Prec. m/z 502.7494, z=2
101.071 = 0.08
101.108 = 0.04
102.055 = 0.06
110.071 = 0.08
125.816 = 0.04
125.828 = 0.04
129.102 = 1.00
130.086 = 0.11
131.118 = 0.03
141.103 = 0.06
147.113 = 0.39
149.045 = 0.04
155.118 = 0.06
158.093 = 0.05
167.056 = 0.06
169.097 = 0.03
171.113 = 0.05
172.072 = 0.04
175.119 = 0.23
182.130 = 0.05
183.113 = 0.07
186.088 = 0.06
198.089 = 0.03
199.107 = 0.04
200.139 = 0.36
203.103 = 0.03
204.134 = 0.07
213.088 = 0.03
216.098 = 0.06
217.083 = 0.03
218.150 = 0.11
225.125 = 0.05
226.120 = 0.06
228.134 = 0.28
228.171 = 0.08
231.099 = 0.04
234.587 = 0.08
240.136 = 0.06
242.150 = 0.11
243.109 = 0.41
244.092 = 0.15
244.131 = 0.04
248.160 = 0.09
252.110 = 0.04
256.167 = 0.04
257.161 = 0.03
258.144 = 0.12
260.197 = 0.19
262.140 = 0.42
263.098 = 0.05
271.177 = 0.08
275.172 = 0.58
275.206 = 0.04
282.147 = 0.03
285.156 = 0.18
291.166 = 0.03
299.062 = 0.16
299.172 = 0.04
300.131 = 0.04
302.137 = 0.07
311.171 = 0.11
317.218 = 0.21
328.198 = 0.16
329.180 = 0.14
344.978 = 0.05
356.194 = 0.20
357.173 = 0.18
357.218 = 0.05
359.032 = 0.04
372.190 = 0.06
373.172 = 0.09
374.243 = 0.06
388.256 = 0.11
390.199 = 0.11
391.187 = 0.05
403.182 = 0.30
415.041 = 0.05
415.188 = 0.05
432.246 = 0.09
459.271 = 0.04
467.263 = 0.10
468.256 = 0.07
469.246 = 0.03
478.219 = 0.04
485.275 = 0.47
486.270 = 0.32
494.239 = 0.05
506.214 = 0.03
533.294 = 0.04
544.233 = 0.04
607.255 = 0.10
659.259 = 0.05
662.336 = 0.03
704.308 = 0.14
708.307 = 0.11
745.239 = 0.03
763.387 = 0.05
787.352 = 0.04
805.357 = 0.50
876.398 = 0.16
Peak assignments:
a1 101.108
imm(E) 102.055
y1-H2O 129.102
y1-NH3 130.086
y1 147.113
b2-H2O 182.130
b2-NH3 183.113
b2 200.139
y2-H2O 244.131
y2 262.140
y3-H2O 373.172
y3 391.187
y7++ 403.182
precursor-NH3++ 494.239
y4 506.214
y5 607.255
y6 708.307
y7-H2O 787.352
y7 805.357
y8 876.398
ID: KAPTTDEDK (prob. 99%)
Formula: C41H69N11O18 | Mass error: +2.0 ppm | Matched intensity: 34% | Order taken from the database: none

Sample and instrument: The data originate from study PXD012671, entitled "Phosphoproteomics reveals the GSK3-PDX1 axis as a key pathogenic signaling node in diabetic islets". The study covers Homo sapiens and Mus musculus. Proteins were proteolysed with trypsin. Mass spectrometer Q Exactive, fragmentation HCD.